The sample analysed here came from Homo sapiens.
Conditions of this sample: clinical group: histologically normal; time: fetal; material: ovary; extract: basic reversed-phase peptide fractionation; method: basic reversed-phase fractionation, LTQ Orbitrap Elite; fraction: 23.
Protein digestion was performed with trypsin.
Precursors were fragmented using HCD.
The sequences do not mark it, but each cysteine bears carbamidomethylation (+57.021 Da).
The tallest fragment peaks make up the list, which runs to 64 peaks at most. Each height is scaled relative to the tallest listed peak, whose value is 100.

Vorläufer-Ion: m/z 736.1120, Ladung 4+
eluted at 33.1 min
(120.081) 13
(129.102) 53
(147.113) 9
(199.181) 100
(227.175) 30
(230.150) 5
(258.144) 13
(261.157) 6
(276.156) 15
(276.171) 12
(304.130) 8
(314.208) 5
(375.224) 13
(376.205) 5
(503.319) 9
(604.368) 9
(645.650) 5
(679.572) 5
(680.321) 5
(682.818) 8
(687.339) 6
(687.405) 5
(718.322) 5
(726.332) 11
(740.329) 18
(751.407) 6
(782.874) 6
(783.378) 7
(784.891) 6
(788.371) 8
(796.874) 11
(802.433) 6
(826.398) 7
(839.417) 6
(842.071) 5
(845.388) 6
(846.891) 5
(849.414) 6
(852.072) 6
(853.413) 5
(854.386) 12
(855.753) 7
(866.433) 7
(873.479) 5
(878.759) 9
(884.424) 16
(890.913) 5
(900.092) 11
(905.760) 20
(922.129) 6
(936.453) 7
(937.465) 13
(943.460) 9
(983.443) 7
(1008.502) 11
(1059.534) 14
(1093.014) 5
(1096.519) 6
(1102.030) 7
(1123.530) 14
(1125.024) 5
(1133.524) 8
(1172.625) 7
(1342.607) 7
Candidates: {"IISSFKNKEDQYDHLDAADM(ox)TKVEK": "secure"}
Modified residues: oxidation on M20; Matched intensity: 66%; Protein match: Heat shock 70 kDa protein 4 (HSPA4, P34932); Position in protein: 712-736; Order not fixed by the main ion series: S4-K6, N7-Q11, Y12-D13
Labelled peaks:
- 147.113: y1
- 276.156: y2
- 375.224: y3
- 503.319: y4
- 604.368: y5
- 751.407: y6
- 376.205: y6^2
- 866.433: y7
- 937.465: y8
- 1008.502: y9
- 1123.530: y10
- 687.339: y12^2
- 826.398: y14^2
- 1133.524: y19^2
- 905.760: y23^3
- 679.572: y23^4
- 943.460: y24^3
- 227.175: b2
- 314.208: b3
- 784.891: b13^2
- 853.413: b14^2
- 129.102: y1-18
- 258.144: y2-18
- 687.405: y6-64
- 802.433: y7-64
- 849.414: y7-17
- 1059.534: y10-64
- 1172.625: y11-64
- 1125.024: y19-17^2
- 199.181: a2
- 230.150: TK internal
- 276.171: FK internal
- 120.081: immonium F